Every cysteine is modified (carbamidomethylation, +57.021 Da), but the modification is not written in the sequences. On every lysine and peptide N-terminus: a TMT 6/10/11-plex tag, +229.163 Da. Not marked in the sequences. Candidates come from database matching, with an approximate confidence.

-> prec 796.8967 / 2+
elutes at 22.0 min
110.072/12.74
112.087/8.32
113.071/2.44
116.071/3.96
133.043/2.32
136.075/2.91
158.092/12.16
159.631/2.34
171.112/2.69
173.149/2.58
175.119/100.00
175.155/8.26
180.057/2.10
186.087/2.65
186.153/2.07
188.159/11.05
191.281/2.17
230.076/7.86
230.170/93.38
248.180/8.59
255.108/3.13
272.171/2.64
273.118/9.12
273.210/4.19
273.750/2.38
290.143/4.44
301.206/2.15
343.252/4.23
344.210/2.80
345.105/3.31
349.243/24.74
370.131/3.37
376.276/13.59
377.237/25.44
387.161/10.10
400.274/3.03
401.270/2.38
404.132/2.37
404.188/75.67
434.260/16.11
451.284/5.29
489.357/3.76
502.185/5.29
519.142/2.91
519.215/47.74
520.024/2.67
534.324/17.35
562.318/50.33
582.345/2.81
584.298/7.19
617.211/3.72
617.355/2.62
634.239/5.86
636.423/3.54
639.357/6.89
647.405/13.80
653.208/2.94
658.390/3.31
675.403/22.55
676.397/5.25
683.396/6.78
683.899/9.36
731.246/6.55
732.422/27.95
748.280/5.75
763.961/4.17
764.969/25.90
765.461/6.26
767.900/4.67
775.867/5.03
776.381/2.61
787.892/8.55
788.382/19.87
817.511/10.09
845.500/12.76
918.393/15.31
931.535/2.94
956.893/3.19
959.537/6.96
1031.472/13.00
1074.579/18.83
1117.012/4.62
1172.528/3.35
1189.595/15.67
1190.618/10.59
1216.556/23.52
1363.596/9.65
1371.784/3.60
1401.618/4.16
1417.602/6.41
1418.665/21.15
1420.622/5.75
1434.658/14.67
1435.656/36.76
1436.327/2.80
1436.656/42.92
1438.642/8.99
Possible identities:
1) FGQLGLNDDNDR - 99%
Share of listed intensity explained: 67%
Cleavages seen: 11 of 11
Precursor neutral mass: 1591.779 Da
Order taken from the database: none
Interpreted peaks:
112.087 → immonium R-NH3
158.092 → y1-NH3
171.112 → internal LG
175.119 → y1
186.087 → internal GQ
230.076 → internal ND
230.170 → intact tag
273.118 → y2-NH3
290.143 → y2
345.105 → internal NDD
349.243 → a1
377.237 → b1
387.161 → y3-NH3
404.188 → y3
434.260 → b2
502.185 → y4-NH3
519.215 → y4
534.324 → a3
562.318 → b3
617.211 → y5-NH3
634.239 → y5
647.405 → a4
675.403 → b4
731.246 → y6-NH3
732.422 → b5
748.280 → y6
787.892 → precursor-H2O++
788.382 → precursor-NH3++
817.511 → a6
845.500 → b6
918.393 → y8
959.537 → b7
1031.472 → y9
1074.579 → b8
1189.595 → b9
1216.556 → y11
1418.665 → b11

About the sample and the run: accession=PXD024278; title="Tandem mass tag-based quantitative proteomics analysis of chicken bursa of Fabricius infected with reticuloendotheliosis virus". Source species: Gallus gallus. Recorded for this sample: strain: specific-pathogen-free chicken; material: bursa of Fabricius; fraction: 5. Enzymatic digestion was performed using trypsin. Recorded with HCD fragmentation (instrument: Q Exactive Plus).